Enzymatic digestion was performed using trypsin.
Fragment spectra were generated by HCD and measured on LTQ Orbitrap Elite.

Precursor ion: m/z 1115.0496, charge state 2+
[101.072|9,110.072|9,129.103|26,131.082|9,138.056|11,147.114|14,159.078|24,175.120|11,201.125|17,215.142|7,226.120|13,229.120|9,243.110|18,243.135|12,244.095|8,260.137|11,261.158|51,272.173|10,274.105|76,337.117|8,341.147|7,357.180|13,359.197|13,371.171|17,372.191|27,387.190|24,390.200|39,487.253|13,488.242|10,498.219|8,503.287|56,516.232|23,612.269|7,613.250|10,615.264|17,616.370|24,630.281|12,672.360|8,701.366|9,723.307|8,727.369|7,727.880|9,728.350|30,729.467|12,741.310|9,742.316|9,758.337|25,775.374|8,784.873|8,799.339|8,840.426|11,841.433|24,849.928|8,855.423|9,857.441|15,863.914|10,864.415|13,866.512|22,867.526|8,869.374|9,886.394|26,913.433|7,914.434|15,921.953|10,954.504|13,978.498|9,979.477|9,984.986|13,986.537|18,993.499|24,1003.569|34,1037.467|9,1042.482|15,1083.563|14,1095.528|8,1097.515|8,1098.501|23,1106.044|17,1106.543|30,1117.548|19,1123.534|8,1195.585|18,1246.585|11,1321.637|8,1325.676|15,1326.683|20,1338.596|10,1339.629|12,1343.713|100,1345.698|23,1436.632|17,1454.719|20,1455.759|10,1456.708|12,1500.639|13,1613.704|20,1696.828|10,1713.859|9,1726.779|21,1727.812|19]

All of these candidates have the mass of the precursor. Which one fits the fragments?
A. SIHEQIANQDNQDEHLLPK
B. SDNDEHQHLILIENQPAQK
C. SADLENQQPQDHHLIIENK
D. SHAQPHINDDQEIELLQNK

C
Counting the matched b and y ions gives 2 for A, 1 for B, 23 for C and 6 for D.

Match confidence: 99%
Peak identities:
- y1, 147.114
- y2, 261.158
- y3, 390.200
- y4, 503.287
- y5, 616.370
- y7, 866.512
- y8, 1003.569
- y11, 1343.713
- y11++, 672.360
- y14, 1713.859
- y14++, 857.441
- y15++, 921.953
- y16++, 978.498
- b2, 159.078
- b3, 274.105
- b4, 387.190
- b5, 516.232
- b6, 630.281
- b7, 758.337
- b8, 886.394
- b13, 1500.639
- b15++, 863.914
- b17++, 984.986
- y1-H2O, 129.103
- y3-H2O, 372.191
- y8-NH3, 986.537
- y11-NH3, 1326.683
- y12-NH3++, 727.880
- y14-NH3, 1696.828
- b5-H2O, 498.219
- b6-H2O, 612.269
- b6-NH3, 613.250
- b7-NH3, 741.310
- b8-NH3, 869.374
- b13-NH3++, 742.316
- a2, 131.082
- a4, 359.197
- precursor-H2O++, 1106.044
- precursor-NH3++, 1106.543
- DL-CO internal, 201.125
- LE-CO internal, 215.142
- QP internal, 226.120
- DL internal, 229.120
- NQ internal, 243.110
- LE internal, 243.135
- EN internal, 244.095
- PQD internal, 341.147
- LEN internal, 357.180
- NQQ internal, 371.171
- PQDHH internal, 615.264
- PQDHHL internal, 728.350
- imm. Q, 101.072
- imm. H, 110.072
- b15++ isotope, 864.415